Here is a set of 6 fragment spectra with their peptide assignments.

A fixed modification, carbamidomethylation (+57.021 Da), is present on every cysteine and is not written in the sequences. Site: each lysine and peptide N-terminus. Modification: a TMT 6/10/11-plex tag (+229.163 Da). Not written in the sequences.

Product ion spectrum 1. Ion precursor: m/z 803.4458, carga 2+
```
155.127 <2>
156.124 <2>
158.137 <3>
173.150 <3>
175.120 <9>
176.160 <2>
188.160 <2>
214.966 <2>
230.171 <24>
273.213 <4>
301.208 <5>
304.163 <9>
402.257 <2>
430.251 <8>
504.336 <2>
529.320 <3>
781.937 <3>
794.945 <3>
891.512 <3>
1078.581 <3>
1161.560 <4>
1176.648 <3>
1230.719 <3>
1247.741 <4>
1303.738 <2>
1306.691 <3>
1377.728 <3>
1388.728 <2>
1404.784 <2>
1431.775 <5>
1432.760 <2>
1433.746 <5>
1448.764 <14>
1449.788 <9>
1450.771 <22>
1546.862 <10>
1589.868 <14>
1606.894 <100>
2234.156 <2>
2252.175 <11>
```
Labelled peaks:
y1+ 175.120
whole tag 230.171
a1+ 273.213
b1+ 301.208
y2+ 304.163
a2+ 402.257
b2+ 430.251
b3+ 529.320
y5+ 891.512
y8+ 1176.648
b9+ 1431.775
Candidates:
#1 AEVGEKTEER: 0.99
Chemical formula: C62[13C]8H118N16[15N]2O24 | Calculated monoisotopic mass: 1604.8775 Da | Explained intensity: 23% | Backbone bonds with an ion: 6 of 9

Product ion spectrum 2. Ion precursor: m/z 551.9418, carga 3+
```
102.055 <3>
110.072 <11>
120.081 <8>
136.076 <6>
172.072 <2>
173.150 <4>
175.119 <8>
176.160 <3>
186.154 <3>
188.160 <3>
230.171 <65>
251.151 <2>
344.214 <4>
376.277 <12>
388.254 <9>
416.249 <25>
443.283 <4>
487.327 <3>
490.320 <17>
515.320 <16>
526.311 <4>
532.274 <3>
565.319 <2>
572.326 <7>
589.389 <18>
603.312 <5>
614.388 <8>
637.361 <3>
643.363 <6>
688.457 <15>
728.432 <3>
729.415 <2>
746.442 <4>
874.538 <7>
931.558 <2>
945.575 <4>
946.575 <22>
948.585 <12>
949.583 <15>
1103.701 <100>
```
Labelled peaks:
E immonium 102.055
F immonium 120.081
y1+ 175.119
whole tag 230.171
b1+ 344.214
b2+ 443.283
y4+ 532.274
b3+ 572.326
y5+ 603.312
b4+ 643.363
Candidates:
#1 NVEAM(+15.99)NFADIER: 0.90
Chemical formula: C67[13C]4H113N18[15N]O24S | Calculated monoisotopic mass: 1652.8031 Da | Explained intensity: 25% | Backbone bonds with an ion: 7 of 11

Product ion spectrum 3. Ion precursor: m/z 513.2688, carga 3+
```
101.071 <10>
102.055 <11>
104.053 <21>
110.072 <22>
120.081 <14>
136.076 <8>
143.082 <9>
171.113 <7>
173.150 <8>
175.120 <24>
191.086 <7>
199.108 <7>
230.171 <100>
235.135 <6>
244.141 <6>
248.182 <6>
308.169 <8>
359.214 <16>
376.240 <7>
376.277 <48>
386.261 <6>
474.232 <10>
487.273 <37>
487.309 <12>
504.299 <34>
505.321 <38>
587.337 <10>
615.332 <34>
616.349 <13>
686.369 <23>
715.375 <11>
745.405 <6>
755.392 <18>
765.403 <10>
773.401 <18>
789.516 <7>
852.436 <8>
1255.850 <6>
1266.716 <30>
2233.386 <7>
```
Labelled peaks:
Q immonium 101.071
E immonium 102.055
M immonium 104.053
whole tag 230.171
b1+ 359.214
y1+ 376.277
b2+ 487.273
y2-H2O+ 487.309
y2+ 505.321
a3+ 587.337
b3+ 615.332
y3-H2O+ 616.349
b4+ 686.369
a5+ 745.405
b5-H2O+ 755.392
y4+ 765.403
b5+ 773.401
y5+ 852.436
Candidates:
#1 EQQASMEEK: 0.99
Chemical formula: C58[13C]8H110N14[15N]2O23S | Calculated monoisotopic mass: 1536.7860 Da | Explained intensity: 64% | Backbone bonds with an ion: 7 of 8

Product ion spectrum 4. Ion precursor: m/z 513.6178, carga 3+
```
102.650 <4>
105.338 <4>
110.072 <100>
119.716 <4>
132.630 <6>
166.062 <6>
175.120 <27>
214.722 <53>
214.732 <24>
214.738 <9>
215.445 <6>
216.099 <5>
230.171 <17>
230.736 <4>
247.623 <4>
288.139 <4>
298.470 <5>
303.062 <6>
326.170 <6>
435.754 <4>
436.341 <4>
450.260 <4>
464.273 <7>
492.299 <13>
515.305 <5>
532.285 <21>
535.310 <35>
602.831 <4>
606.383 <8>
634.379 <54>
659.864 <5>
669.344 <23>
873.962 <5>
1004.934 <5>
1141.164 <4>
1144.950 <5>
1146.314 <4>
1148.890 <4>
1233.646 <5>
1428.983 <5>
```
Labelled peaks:
H immonium 110.072
y1+ 175.120
int(TN) 216.099
whole tag 230.171
y6-H2O++ 326.170
b6++ 435.754
b2+ 464.273
y5+ 532.285
b3+ 535.310
b9-H2O++ 602.831
a4+ 606.383
b4+ 634.379
y6+ 669.344
Candidates:
#1 YAAVHVHTNAAR: 0.99
Chemical formula: C65[13C]4H108N21[15N]O18 | Calculated monoisotopic mass: 1537.8316 Da | Explained intensity: 60% | Backbone bonds with an ion: 6 of 11

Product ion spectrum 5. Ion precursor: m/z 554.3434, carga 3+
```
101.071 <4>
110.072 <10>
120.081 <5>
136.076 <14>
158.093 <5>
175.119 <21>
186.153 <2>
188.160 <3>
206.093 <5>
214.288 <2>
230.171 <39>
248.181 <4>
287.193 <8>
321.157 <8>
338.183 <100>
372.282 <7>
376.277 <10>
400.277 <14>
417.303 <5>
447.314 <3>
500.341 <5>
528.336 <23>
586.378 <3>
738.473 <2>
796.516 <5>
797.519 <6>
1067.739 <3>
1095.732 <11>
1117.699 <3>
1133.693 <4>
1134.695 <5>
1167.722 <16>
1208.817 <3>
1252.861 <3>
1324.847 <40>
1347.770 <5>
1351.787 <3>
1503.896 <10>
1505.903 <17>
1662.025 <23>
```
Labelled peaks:
Q immonium 101.071
Y immonium 136.076
y1-NH3+ 158.093
y1+ 175.119
whole tag 230.171
b1+ 287.193
y2-NH3+ 321.157
y2+ 338.183
a2+ 372.282
b2+ 400.277
a3+ 500.341
b3+ 528.336
int(KLD) 586.378
b5+ 738.473
int(PLKLD) 796.516
a6+ 1067.739
b6+ 1095.732
y7+ 1133.693
y7+ isotope 1134.695
b7+ 1208.817
Candidates:
#1 GLQPLKLDYR: 0.99
Chemical formula: C71[13C]8H131N17[15N]2O19 | Calculated monoisotopic mass: 1660.0078 Da | Explained intensity: 62% | Backbone bonds with an ion: 8 of 9

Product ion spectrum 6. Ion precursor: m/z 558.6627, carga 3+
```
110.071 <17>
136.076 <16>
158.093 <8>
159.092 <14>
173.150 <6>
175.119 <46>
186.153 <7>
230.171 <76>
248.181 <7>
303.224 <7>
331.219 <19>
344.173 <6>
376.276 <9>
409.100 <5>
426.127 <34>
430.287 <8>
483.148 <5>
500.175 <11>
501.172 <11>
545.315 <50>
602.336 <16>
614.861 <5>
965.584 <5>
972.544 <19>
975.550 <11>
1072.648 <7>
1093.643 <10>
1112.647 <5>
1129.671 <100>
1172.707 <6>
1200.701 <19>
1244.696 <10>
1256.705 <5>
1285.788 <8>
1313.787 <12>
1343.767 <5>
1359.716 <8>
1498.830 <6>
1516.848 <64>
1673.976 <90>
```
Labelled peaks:
y1-NH3+ 158.093
W immonium 159.092
y1+ 175.119
whole tag 230.171
a1+ 303.224
b1+ 331.219
y2-NH3+ 344.173
b2+ 430.287
b3+ 545.315
b4+ 602.336
y7+ 1072.648
y8-NH3+ 1112.647
y8+ 1129.671
a8+ 1172.707
b8+ 1200.701
y9+ 1244.696
a9+ 1285.788
b9+ 1313.787
y10+ 1343.767
precursor+ 1673.976
Candidates:
#1 TVDGPSGKLWR: 0.99
Chemical formula: C70[13C]8H126N18[15N]2O20 | Calculated monoisotopic mass: 1672.9666 Da | Explained intensity: 66% | Backbone bonds with an ion: 7 of 10

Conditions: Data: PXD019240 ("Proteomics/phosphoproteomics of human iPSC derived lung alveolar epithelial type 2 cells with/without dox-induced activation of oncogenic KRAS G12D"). This one is from Homo sapiens. Proteolysis was carried out with trypsin. The spectra were recorded on Q Exactive HF-X. The peak lists were processed by MaxQuant, which moves fragments of known charge to their 1+ m/z.